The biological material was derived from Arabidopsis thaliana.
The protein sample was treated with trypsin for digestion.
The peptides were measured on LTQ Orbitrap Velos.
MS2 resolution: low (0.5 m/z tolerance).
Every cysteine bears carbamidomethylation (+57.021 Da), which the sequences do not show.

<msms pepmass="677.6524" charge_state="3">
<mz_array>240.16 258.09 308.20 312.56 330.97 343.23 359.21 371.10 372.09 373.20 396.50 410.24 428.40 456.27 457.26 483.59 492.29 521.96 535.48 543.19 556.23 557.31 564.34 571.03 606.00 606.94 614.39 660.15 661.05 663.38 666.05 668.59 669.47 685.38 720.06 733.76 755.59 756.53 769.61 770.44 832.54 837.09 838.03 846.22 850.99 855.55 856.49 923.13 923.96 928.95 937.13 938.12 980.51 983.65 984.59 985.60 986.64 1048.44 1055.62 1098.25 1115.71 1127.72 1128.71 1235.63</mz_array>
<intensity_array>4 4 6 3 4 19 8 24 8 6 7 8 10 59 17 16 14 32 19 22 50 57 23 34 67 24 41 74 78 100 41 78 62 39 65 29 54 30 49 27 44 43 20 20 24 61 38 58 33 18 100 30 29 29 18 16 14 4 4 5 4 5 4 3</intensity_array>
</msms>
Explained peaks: none
First choice: no reliable match